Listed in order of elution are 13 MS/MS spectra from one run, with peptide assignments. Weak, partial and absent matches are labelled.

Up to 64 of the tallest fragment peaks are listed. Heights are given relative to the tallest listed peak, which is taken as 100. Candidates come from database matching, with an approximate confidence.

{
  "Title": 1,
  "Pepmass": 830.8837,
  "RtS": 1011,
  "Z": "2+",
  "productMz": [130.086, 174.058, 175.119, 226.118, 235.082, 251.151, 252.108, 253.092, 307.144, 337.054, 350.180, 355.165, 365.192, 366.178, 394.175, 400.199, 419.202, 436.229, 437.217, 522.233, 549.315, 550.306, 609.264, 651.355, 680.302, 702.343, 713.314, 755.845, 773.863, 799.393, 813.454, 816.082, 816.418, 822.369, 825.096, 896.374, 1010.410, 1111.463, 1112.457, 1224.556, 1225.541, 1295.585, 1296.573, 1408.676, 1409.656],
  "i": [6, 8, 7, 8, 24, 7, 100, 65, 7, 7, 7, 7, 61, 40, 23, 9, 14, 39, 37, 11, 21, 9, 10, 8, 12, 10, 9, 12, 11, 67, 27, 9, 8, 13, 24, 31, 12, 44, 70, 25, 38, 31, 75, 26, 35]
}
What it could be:
- NHLAITN(+0.98)SEASGASC(+57.02)K (confidence 0.85)
Elemental formula: C66H109N21O27S
Ions assigned: 252.108 -> b2, 1296.573 -> y13, 1112.457 -> y11, 365.192 -> b3, 436.229 -> b4, 1225.541 -> y12, 1409.656 -> y14, 896.374 -> y9, 235.082 -> b2-NH3, 394.175 -> y3, 549.315 -> b5, 419.202 -> b4-NH3, 822.369 -> prec-NH3++, 680.302 -> y7, 522.233 -> y5, 773.863 -> y15++, 609.264 -> y6, 307.144 -> y2, 251.151 -> internal-HL, 130.086 -> y1-NH3

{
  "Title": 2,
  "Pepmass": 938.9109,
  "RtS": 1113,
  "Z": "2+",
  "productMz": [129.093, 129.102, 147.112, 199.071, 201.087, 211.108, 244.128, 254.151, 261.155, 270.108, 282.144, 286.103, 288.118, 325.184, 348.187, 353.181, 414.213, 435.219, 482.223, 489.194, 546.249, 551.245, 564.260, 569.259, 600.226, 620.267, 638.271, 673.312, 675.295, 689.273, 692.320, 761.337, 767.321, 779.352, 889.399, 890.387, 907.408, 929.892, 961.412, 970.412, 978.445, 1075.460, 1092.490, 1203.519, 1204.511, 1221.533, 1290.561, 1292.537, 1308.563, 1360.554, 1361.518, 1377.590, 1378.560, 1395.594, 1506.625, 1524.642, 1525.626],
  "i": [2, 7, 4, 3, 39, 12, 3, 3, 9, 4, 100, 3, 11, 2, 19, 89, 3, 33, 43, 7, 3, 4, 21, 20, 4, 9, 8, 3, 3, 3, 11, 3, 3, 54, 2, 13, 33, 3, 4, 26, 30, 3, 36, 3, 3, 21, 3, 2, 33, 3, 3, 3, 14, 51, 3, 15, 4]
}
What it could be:
- LN(-17.03)AAESSENAQSQESSNK (confidence 0.75)
Ions assigned: 282.144 -> b3, 353.181 -> b4, 779.352 -> y7, 1395.594 -> y13, 482.223 -> b5, 201.087 -> internal-AE, 1092.490 -> y10, 907.408 -> y8, 435.219 -> y4, 1308.563 -> y12, 978.445 -> y9, 970.412 -> b10, 1221.533 -> y11, 564.260 -> y5, 569.259 -> b6, 348.187 -> y3, 1524.642 -> y14, 1378.560 -> y13-NH3, 890.387 -> y8-NH3, 211.108 -> b2, 288.118 -> internal-AES, 692.320 -> y6, 261.155 -> y2, 638.271 -> b7-H2O, 129.102 -> y1-H2O, 147.112 -> y1, 270.108 -> internal-AES-H2O, 551.245 -> b6-H2O, 961.412 -> y9-NH3, 546.249 -> y5-H2O, 767.321 -> b8-H2O, 1377.590 -> y13-H2O, 1075.460 -> y10-NH3, 1204.511 -> y11-NH3, 1506.625 -> y14-H2O, 761.337 -> y7-H2O, 675.295 -> y6-NH3, 254.151 -> a3, 1290.561 -> y12-H2O, 1203.519 -> y11-H2O, 244.128 -> y2-NH3, 889.399 -> y8-H2O, 325.184 -> a4

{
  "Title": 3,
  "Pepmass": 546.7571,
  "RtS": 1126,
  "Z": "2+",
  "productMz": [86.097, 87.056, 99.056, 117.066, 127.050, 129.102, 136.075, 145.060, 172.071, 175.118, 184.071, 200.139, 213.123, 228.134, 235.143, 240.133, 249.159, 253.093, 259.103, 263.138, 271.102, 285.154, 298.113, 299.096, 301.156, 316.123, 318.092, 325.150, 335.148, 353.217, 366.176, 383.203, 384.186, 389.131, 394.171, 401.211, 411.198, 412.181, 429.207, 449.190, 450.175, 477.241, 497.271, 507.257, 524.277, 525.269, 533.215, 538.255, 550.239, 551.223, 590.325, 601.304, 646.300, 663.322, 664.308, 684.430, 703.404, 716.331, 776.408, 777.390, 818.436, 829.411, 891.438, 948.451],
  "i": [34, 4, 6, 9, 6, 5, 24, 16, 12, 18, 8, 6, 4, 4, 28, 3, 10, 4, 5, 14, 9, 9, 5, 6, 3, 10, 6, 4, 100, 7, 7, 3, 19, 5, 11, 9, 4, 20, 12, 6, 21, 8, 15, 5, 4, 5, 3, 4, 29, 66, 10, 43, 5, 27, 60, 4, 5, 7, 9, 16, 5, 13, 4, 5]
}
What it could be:
- GSGNLLTN(+0.98)C(+57.02)R (confidence 0.99)
Elemental formula: C42H73N15O17S
Ions assigned: 335.148 -> y2, 551.223 -> y4, 664.308 -> y5, 86.097 -> L/I immonium, 450.175 -> y3, 412.181 -> b5-NH3, 175.118 -> y1, 777.390 -> y6, 145.060 -> b2, 429.207 -> b5, 172.071 -> internal-GN, 316.123 -> b4, 401.211 -> a5, 117.066 -> a2, 285.154 -> internal-GNL, 184.071 -> b3-H2O, 200.139 -> internal-NL-CO, 127.050 -> b2-H2O, 299.096 -> b4-NH3, 525.269 -> b6-NH3, 948.451 -> y8, 646.300 -> y5-H2O, 298.113 -> b4-H2O, 259.103 -> internal-SGN, 891.438 -> y7, 411.198 -> b5-H2O, 228.134 -> internal-NL, 87.056 -> N immonium, 524.277 -> b6-H2O, 533.215 -> y4-H2O

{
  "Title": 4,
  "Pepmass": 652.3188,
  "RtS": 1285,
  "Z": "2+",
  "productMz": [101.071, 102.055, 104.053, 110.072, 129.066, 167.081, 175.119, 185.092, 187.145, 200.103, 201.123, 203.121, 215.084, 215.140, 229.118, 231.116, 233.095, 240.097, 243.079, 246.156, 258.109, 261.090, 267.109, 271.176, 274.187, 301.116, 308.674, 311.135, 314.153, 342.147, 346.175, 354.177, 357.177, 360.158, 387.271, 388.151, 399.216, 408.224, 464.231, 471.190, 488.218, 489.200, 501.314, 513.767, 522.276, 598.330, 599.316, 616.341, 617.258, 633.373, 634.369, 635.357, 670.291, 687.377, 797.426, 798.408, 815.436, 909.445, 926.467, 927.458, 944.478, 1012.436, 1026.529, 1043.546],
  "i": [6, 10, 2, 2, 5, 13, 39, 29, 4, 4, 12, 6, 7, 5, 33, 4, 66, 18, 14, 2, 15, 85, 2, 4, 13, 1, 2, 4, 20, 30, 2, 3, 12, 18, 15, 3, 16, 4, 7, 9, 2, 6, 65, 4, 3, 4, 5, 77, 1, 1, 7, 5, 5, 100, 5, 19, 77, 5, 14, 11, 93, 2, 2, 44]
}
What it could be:
- EMVEQAN(+0.98)NLVR (confidence 0.98)
Elemental formula: C53H90N16O20S
Ions assigned: 687.377 -> y6, 944.478 -> y8, 261.090 -> b2, 616.341 -> y5, 815.436 -> y7, 233.095 -> a2, 501.314 -> y4, 1043.546 -> y9, 175.119 -> y1, 229.118 -> internal-VE, 342.147 -> b3-H2O, 798.408 -> y7-NH3, 240.097 -> internal-EQ-H2O, 360.158 -> b3, 258.109 -> internal-EQ, 387.271 -> y3, 243.079 -> b2-H2O, 926.467 -> y8-H2O, 274.187 -> y2, 201.123 -> internal-VE-CO, 357.177 -> internal-VEQ, 927.458 -> y8-NH3, 102.055 -> a1, 471.190 -> b4-H2O, 464.231 -> y8-NH3++, 489.200 -> b4, 101.071 -> Q immonium, 203.121 -> internal-MV-CO, 670.291 -> b6-H2O, 599.316 -> y5-NH3, 231.116 -> internal-MV, 408.224 -> y7++, 200.103 -> internal-QA, 513.767 -> y9-NH3++, 522.276 -> y9++, 1012.436 -> b9-H2O, 488.218 -> internal-MVEQ, 308.674 -> y5++, 1026.529 -> y9-NH3, 104.053 -> M immonium, 301.116 -> internal-AN(+0.98)N, 617.258 -> b5

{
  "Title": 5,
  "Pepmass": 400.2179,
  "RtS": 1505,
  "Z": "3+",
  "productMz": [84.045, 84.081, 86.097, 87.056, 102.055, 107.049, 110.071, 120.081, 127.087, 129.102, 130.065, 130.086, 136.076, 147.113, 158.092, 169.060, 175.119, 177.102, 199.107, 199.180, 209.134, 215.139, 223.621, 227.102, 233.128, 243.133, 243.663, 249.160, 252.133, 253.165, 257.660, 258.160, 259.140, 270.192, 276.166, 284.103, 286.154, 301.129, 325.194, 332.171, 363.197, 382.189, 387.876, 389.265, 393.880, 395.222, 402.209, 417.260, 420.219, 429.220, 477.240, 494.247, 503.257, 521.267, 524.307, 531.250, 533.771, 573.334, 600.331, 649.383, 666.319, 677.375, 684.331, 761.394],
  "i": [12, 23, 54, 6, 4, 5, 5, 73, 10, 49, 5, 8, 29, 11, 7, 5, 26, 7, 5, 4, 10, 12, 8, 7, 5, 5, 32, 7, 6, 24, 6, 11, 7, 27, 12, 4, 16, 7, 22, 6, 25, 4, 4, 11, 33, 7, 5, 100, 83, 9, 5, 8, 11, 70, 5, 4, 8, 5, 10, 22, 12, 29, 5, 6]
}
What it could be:
- IRFPYTGSTR at M+1 (confidence 0.99)
Elemental formula: C54H84N16O15
Ions assigned: 417.260 -> b3, 420.219 -> y4, 120.081 -> F immonium, 521.267 -> y5, 86.097 -> L/I immonium, 393.880 -> prec-H2O+++, 136.076 -> Y immonium, 677.375 -> b5, 270.192 -> b2, 175.119 -> y1, 363.197 -> y3, 253.165 -> b2-NH3, 649.383 -> a5, 276.166 -> y2, 666.319 -> y6-H2O, 503.257 -> y5-H2O, 258.160 -> b4++ isotope, 389.265 -> a3, 127.087 -> b2-NH3++, 209.134 -> b3++, 533.771 -> y9-H2O++, 259.140 -> y2-NH3, 158.092 -> y1-NH3, 252.133 -> y5-H2O++, 257.660 -> b4++, 761.394 -> b6-NH3, 402.209 -> y4-H2O, 684.331 -> y6, 382.189 -> y7-H2O++

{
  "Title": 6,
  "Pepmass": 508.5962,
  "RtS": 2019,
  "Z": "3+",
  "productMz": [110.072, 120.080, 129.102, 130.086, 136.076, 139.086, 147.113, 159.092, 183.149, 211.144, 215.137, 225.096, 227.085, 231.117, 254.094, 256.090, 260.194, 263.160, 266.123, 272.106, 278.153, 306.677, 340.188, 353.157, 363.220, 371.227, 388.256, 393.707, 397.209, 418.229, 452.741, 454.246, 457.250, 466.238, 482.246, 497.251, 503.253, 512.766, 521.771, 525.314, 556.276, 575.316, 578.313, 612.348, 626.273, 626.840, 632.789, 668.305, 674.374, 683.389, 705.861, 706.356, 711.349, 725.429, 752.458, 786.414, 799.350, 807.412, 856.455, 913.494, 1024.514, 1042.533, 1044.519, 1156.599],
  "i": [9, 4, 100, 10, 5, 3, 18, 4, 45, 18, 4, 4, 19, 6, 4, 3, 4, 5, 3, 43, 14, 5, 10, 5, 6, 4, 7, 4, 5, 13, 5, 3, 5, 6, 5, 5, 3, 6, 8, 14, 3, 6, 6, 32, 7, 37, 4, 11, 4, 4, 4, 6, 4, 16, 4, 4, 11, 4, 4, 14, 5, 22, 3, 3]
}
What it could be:
- C(+39.99)KPIEGMLSHQLK (confidence 0.75)
Ions assigned: 129.102 -> y1-H2O, 183.149 -> internal-PI-CO, 272.106 -> b2, 626.840 -> y11++, 612.348 -> y5, 1042.533 -> y9, 211.144 -> internal-PI, 147.113 -> y1, 725.429 -> y6, 913.494 -> y8, 525.314 -> y4, 418.229 -> y11+++, 799.350 -> b7, 668.305 -> b6, 340.188 -> internal-PIE, 130.086 -> y1-NH3, 110.072 -> H immonium, 521.771 -> y9++, 388.256 -> y3, 578.313 -> y10++, 363.220 -> y6++, 466.238 -> internal-LSHQ, 512.766 -> y9-H2O++, 457.250 -> y8++, 306.677 -> y5++, 397.209 -> internal-PIEG, 482.246 -> b4, 263.160 -> y4++, 353.157 -> internal-SHQ, 371.227 -> y3-NH3, 632.789 -> b11++, 225.096 -> internal-SH, 260.194 -> y2, 254.094 -> b2-H2O, 266.123 -> internal-HQ, 454.246 -> a4

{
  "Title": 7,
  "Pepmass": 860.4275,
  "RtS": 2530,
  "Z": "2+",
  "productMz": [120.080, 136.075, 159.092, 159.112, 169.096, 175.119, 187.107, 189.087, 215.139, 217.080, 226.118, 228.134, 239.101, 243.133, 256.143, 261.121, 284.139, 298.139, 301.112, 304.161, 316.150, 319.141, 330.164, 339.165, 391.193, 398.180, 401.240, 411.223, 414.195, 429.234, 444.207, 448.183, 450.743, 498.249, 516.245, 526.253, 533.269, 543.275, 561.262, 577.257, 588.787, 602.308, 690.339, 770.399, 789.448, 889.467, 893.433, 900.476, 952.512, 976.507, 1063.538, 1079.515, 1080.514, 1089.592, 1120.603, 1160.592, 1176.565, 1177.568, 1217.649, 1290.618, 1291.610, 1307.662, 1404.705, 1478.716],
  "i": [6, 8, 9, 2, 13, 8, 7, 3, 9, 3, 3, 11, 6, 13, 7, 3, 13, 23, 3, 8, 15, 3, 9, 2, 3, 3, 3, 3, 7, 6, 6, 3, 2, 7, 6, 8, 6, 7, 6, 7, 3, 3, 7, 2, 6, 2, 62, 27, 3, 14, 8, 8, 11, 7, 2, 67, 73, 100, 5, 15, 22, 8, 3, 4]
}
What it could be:
- VSELNPWPSYIEER at M+1 (confidence 0.99)
Elemental formula: C78H115N19O25
Ions assigned: 1177.568 -> y9 isotope, 1176.565 -> y9, 893.433 -> y7, 298.139 -> b3-H2O, 1291.610 -> y10 isotope, 1290.618 -> y10, 316.150 -> b3, 169.096 -> b2-H2O, 1080.514 -> y8 isotope, 330.164 -> internal-SEL, 159.092 -> W immonium, 1079.515 -> y8, 304.161 -> y2, 175.119 -> y1, 526.253 -> b5-NH3, 136.075 -> Y immonium, 187.107 -> b2, 543.275 -> b5, 444.207 -> internal-SELN, 429.234 -> b4, 398.180 -> internal-NPW, 401.240 -> a4, 588.787 -> y9++, 411.223 -> b4-H2O, 159.112 -> a2

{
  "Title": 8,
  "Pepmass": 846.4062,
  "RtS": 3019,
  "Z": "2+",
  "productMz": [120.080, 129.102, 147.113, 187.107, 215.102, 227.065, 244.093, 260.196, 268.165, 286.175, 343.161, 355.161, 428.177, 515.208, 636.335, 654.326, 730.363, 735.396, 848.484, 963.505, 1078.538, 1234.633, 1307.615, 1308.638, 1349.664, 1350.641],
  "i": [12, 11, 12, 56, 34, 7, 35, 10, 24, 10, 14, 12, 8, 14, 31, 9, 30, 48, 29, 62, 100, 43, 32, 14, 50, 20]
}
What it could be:
- DVQDGVDN(+0.98)LVNDFLK (confidence 0.99)
Elemental formula: C73H114N18O28
Ions assigned: 1078.538 -> y9, 963.505 -> y8, 187.107 -> a2, 1349.664 -> y12, 735.396 -> y6, 1234.633 -> y11, 244.093 -> internal-QD, 215.102 -> b2, 636.335 -> y5, 730.363 -> y13-H2O++, 848.484 -> y7, 515.208 -> b5, 343.161 -> b3, 120.080 -> F immonium, 147.113 -> y1, 129.102 -> y1-H2O, 260.196 -> y2

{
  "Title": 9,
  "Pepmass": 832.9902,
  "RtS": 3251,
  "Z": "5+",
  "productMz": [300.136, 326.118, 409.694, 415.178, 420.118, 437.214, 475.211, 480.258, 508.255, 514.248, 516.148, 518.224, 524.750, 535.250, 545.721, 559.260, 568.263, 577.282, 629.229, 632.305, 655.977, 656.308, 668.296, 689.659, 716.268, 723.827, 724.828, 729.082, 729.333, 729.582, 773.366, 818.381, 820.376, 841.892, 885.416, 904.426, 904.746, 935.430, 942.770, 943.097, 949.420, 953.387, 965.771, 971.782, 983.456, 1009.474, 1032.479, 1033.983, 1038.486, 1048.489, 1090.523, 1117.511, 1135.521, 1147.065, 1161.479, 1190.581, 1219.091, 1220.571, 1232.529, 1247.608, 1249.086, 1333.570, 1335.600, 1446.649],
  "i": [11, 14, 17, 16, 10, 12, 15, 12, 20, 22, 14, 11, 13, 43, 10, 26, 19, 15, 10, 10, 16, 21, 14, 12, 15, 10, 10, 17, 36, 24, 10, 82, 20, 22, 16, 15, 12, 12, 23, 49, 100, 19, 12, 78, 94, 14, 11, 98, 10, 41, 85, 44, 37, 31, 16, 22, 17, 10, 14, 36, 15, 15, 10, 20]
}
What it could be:
- KNEYPWMVSLSN(+0.98)GC(+57.02)GGSIITPWHVLTAAHC(+57.02)TDEETAK (confidence 0.85)
- KNEYPWMVSLSNGC(+57.02)GGSIITPWHVLTAAHC(+57.02)TDEETAK at M+1 (confidence 0.05)
Deamidation and a 13C precursor both add about 1 Da.
Elemental formula: C181H274N48O59S3
Ions assigned for the leading candidate: 949.420 -> b7, 1033.983 -> y18++, 983.456 -> y17++, 1090.523 -> y19++, 818.381 -> b6, 971.782 -> y27+++, 943.097 -> y26+++ isotope, 1117.511 -> b9-H2O, 535.250 -> b4, 1048.489 -> b8, 1135.521 -> b9, 1247.608 -> y23++, 1147.065 -> y20++, 559.260 -> b9-H2O++, 942.770 -> y26+++, 1190.581 -> y21++, 514.248 -> internal-PWMV, 841.892 -> y15++, 656.308 -> y17+++ isotope, 1446.649 -> y13, 953.387 -> y8, 568.263 -> b9++, 1219.091 -> y22++, 409.694 -> b6++, 885.416 -> y24+++, 415.178 -> internal-PWM, 1161.479 -> y10, 655.977 -> y17+++, 577.282 -> y5, 1333.570 -> y12, 475.211 -> b7++, 904.426 -> y25+++, 1009.474 -> y28+++, 1232.529 -> y11, 524.750 -> b8++, 689.659 -> y18+++, 518.224 -> b4-NH3, 1038.486 -> y29+++, 545.721 -> y9++, 632.305 -> b5, 420.118 -> internal-SN(+0.98)GC(+57.02), 723.827 -> y13++, 773.366 -> y14++

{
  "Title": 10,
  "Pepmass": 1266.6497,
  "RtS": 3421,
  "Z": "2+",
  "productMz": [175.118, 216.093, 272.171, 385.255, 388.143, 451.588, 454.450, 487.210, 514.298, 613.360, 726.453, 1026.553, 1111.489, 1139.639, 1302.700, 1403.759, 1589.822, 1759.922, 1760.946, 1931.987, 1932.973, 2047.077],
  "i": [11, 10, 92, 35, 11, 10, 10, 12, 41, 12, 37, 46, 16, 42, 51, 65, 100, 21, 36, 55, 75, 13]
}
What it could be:
- VSNGEIGDGLWTYINGELVEIPR at M+1 (confidence 0.98)
Elemental formula: C113H175N29O37
Ions assigned: 1589.822 -> y13, 272.171 -> y2, 1403.759 -> y12, 1931.987 -> y17, 1302.700 -> y11, 1026.553 -> y9, 1139.639 -> y10, 514.298 -> y4, 726.453 -> y6, 385.255 -> y3, 1759.922 -> y15, 1111.489 -> b11-NH3, 613.360 -> y5, 487.210 -> b5, 175.118 -> y1, 388.143 -> internal-SNGE

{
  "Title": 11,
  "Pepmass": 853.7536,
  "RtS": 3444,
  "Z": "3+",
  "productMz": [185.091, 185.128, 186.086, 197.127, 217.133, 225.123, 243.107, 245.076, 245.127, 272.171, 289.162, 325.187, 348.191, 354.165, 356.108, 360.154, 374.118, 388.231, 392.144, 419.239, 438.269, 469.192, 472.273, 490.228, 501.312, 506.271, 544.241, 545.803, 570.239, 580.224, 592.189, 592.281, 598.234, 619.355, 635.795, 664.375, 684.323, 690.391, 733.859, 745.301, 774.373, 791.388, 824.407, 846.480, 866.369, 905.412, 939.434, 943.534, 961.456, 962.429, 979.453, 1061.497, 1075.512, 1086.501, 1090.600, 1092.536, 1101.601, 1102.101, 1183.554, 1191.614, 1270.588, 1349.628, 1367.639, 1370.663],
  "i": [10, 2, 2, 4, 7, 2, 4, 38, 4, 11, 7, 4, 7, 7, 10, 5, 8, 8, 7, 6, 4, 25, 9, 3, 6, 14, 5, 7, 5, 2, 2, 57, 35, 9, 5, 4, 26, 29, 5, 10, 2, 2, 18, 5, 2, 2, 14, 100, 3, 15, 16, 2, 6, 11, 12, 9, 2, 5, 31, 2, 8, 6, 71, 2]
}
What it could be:
- IAYIENSMGLVPSPFDC(+57.02)YLVNR at M+1 (confidence 0.99)
Elemental formula: C115H176N28O34S2
Ions assigned: 1367.639 -> y11, 592.281 -> y9++, 1183.554 -> y9, 684.323 -> y11++, 824.407 -> y6, 979.453 -> b9, 962.429 -> b9-NH3, 939.434 -> y7, 1086.501 -> y8, 185.091 -> internal-PS, 1092.536 -> b10, 388.231 -> y3, 1270.588 -> y10, 348.191 -> b3, 289.162 -> y2, 217.133 -> internal-PF-CO, 1349.628 -> y11-H2O, 1075.512 -> b10-NH3, 501.312 -> y4, 635.795 -> y10++, 544.241 -> internal-PSPFD, 360.154 -> internal-PFD, 733.859 -> y12++, 664.375 -> y5, 245.127 -> internal-PF, 197.127 -> internal-VP, 791.388 -> b7, 905.412 -> b8-NH3, 1191.614 -> b11, 185.128 -> b2, 774.373 -> b7-NH3

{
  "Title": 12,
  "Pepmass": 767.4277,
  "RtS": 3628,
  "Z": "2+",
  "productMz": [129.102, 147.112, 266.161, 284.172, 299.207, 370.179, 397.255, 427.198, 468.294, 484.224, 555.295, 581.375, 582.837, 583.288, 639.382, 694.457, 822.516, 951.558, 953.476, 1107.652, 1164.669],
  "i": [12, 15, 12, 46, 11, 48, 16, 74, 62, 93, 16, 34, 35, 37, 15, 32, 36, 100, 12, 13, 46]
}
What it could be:
- C(+39.99)LLGGVEQIIALHK (confidence 0.75)
Ions assigned: 951.558 -> y8, 484.224 -> b5, 427.198 -> b4, 468.294 -> y4, 370.179 -> b3, 1164.669 -> y11, 284.172 -> y2, 583.288 -> b6, 822.516 -> y7, 582.837 -> y11++, 581.375 -> y5, 694.457 -> y6, 555.295 -> a6, 397.255 -> y3, 147.112 -> y1, 639.382 -> y12++, 1107.652 -> y10, 953.476 -> b9, 266.161 -> y2-H2O, 129.102 -> y1-H2O

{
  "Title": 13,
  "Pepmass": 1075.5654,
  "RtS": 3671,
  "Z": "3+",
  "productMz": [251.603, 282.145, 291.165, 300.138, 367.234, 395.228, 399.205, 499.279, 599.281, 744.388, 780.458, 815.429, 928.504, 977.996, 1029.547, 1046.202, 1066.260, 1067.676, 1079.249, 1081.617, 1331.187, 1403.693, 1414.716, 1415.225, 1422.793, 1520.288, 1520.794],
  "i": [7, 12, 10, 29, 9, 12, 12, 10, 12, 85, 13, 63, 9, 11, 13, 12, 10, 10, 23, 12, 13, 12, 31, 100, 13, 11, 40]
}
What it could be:
- IISNAPAISLEEAIPMAVAESSTLAPQEVSGK at M+1 (confidence 0.90)
Elemental formula: C140H235N35O49S
Ions assigned: 744.388 -> y7, 815.429 -> y8, 300.138 -> internal-PMA, 1422.793 -> b14, 1029.547 -> y10, 780.458 -> b8, 1403.693 -> y14, 599.281 -> internal-PMAVAE, 399.205 -> y8-H2O++, 499.279 -> b5, 291.165 -> y3, 928.504 -> y9

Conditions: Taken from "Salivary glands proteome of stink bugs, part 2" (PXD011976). Organism(s): Nezara viridula. Sample details: material: salivary glands; sex and stage: mature female; extract: soluble protein extract, trypsin digest. For digestion, trypsin was used. Tandem mass spectra were obtained on Q Exactive Plus.